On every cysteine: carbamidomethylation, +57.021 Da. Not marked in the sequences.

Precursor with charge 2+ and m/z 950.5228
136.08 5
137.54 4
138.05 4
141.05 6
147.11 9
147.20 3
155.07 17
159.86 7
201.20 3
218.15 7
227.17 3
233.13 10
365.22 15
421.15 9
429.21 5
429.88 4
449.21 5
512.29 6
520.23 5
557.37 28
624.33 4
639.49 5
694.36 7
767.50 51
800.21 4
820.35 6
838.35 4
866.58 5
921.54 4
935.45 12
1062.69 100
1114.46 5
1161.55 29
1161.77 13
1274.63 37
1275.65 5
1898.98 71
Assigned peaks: 136.08 is immonium Y, 147.11 is y1+, 227.17 is int. IL, 421.15 is int. PYC, 557.37 is y5+, 767.50 is y7+, 820.35 is b8-H2O+, 838.35 is b8+, 866.58 is y8+, 1062.69 is y10+, 1161.77 is y11+
Possible identities:
  GFGGPYCVPVVPLPSILK | 90%
Modified residues: only the fixed ones
Molecular formula: C91H142N20O22S
Theoretical neutral mass: 1899.0328 Da
Cleavages seen: 6 of 17
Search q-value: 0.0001
Protein's organism: Homo sapiens
Measured neutral mass: 1899.031 Da

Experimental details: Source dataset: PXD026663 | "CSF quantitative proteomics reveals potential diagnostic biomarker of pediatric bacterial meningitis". Source organism: Homo sapiens. Experimental condition: material: cerebrospinal fluid. The protein sample was treated with trypsin for digestion. The spectra were recorded on Q Exactive. Peaks come from MaxQuant's processed lists, in which most multiply charged fragments are given as 1+.